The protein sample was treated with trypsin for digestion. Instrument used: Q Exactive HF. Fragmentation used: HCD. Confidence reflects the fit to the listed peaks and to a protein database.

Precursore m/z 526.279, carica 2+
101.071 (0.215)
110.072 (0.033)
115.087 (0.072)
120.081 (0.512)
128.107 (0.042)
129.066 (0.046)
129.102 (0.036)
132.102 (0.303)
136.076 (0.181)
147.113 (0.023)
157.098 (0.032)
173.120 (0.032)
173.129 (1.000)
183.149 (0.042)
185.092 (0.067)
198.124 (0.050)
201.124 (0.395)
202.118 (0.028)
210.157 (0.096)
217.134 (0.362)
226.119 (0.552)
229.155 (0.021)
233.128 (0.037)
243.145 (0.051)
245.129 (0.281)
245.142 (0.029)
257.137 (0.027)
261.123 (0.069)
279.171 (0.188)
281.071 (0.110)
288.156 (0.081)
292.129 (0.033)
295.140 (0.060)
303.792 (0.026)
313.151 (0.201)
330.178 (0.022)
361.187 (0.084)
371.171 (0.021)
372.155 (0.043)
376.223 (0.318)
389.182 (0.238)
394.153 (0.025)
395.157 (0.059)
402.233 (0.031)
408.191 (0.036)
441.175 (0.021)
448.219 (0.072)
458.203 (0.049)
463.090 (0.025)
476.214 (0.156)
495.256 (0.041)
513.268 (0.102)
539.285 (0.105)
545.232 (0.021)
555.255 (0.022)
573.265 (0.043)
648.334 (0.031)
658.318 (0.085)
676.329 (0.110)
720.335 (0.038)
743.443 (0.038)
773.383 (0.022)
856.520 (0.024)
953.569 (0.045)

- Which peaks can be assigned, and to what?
  y1 +L (132.102) | y2 +F (279.171) | y3 +P (376.223) | y4 +Y (539.285) | b2 +SI (201.124) | b3 +S (288.156) | b5 +PQ (513.268) | b6 +Y (676.329) | b7 +P (773.383) | b5-H2O (495.256) | b6-H2O (658.318) | a2 (173.129) | a6 (648.334) | SP-CO internal (157.098) | SP internal (185.092) | PQ-CO internal (198.124) | PF-CO internal (217.134) | PQ internal (226.119) | YP-CO internal (233.128) | PF internal (245.129) | YP internal (261.123) | QY internal (292.129) | SPQ-H2O internal (295.140) | SPQ internal (313.151) | PQY internal (389.182) | YPF internal (408.191) | SPQY internal (476.214) | Q immonium (101.071) | F immonium (120.081) | Y immonium (136.076)

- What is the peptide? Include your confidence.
    SISPQYPFL: 0.99

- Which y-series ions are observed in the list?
  y1, y2, y3 and y4.

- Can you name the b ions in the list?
  b2, b3, b5, b6 and b7.

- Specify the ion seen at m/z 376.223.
  The ion observed at m/z 376.223 is y3. It represents the last 3 residues (PFL), charge 1+.